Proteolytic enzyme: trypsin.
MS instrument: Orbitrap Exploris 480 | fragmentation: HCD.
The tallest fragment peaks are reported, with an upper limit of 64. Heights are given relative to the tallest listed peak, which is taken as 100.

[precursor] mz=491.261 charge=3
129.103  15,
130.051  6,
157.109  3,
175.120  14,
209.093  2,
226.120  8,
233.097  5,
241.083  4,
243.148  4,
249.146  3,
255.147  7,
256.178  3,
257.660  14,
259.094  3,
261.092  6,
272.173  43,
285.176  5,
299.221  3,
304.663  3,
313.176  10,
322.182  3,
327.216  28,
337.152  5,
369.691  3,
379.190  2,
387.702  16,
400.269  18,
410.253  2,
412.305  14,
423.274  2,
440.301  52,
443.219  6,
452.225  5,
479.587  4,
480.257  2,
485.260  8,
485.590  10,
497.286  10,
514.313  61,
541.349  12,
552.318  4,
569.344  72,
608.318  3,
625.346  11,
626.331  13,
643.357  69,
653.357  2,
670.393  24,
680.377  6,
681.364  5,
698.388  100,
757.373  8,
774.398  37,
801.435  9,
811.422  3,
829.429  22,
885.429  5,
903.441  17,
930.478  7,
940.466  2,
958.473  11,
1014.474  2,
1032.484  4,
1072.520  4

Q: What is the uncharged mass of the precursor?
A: It is 1470.761 Da, since (m/z − 1.00728) × 3 gives that value.

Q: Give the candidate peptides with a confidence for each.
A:
- RVALEEMENKPR (99%)

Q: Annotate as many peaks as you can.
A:
y1: 175.120
y2: 272.173
y3: 400.269
y4: 514.313
y4^2: 257.660
y5: 643.357
y5^2: 322.182
y6: 774.398
y6^2: 387.702
y7: 903.441
y7^2: 452.225
y8: 1032.484
b2: 256.178
b3: 327.216
b4: 440.301
b5: 569.344
b5^2: 285.176
b6: 698.388
b7: 829.429
b8: 958.473
b9: 1072.520
y1-H2O: 157.109
y2-NH3: 255.147
y4-NH3: 497.286
y4-NH3^2: 249.146
y5-H2O: 625.346
y5-NH3: 626.331
y5-H2O^2: 313.176
y6-NH3: 757.373
y6-NH3^2: 379.190
y7-H2O: 885.429
y7-H2O^2: 443.219
y8-H2O: 1014.474
b4-NH3: 423.274
b5-NH3: 552.318
b6-H2O: 680.377
b6-NH3: 681.364
b7-H2O: 811.422
b8-H2O: 940.466
a3: 299.221
a4: 412.305
a5: 541.349
a6: 670.393
a7: 801.435
a8: 930.478
precursor-H2O^3: 485.260
precursor-NH3^3: 485.590
internal EM-CO: 233.097
internal EE-H2O: 241.083
internal NK: 243.148
internal EE: 259.094
internal EM: 261.092